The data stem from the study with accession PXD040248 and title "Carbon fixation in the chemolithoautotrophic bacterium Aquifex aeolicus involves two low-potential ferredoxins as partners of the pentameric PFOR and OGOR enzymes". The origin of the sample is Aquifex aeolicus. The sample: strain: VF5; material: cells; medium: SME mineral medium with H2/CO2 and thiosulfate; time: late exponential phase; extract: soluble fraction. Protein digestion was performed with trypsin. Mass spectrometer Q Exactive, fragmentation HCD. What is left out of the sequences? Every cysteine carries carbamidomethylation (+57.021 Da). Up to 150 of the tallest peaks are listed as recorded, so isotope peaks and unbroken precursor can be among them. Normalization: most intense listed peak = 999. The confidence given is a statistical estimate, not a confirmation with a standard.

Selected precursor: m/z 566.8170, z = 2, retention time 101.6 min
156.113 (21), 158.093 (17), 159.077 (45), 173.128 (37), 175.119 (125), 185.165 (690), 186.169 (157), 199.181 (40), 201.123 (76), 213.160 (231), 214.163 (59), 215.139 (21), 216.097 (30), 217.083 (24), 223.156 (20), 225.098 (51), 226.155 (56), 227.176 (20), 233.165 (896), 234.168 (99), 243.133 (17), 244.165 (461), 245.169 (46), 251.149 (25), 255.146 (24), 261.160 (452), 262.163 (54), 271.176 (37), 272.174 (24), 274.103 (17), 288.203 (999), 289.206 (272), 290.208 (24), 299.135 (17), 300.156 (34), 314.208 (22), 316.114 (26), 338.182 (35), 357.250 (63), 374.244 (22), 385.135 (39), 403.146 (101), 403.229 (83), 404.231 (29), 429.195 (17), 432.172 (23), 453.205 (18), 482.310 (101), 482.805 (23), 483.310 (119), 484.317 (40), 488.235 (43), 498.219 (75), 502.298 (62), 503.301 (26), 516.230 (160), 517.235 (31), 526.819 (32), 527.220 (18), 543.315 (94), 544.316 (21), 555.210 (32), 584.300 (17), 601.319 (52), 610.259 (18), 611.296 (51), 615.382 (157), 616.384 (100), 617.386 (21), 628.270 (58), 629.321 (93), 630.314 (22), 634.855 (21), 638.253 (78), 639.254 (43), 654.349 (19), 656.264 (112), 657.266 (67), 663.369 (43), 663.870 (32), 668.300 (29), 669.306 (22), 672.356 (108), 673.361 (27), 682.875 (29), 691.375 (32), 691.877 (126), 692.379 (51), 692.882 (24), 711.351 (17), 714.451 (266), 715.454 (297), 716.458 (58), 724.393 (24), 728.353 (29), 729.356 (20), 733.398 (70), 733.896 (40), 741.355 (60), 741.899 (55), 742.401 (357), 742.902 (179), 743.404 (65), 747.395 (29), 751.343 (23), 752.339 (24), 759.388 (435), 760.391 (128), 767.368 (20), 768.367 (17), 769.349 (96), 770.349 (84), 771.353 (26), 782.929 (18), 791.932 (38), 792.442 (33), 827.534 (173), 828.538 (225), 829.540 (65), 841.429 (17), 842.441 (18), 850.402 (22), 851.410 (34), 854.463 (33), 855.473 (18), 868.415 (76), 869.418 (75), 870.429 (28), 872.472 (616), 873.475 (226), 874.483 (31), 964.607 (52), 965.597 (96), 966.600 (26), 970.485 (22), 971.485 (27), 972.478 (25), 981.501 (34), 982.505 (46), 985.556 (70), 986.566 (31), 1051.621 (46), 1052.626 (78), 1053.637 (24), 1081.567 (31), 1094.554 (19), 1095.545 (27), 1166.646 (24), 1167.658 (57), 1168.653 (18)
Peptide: FLLSEGEIPK [99%]
Modified residues: none
Elemental formula: C53H85N11O16
Calculated monoisotopic mass: 1131.6176 Da
Bonds covered: 7 of 9
Protein: Tryptophan synthase beta chain 2 (trpB2, O67409)
Location: 4-13
Protein's organism: Aquifex aeolicus
Observed mass: 1131.619 Da
Order not fixed by the main ion series: G6-E7, P9-K10
What each peak is: 226.155 y2-H2O | 233.165 a2 | 234.168 a2 13C | 244.165 y2 | 245.169 y2 13C | 261.160 b2 | 262.163 b2 13C | 274.103 internal SEG | 300.156 internal GEI | 314.208 internal LLS | 316.114 internal EGE | 357.250 y3 | 374.244 b3 | 403.146 internal SEGE | 429.195 internal EGEI | 543.315 y5 | 544.316 y5 13C | 654.349 y6-H2O | 672.356 y6 | 673.361 y6 13C | 759.388 y7 | 760.391 y7 13C | 854.463 y8-H2O | 855.473 y8-H2O 13C | 872.472 y8 | 873.475 y8 13C | 874.483 y8 13C2 | 985.556 y9 | 986.566 y9 13C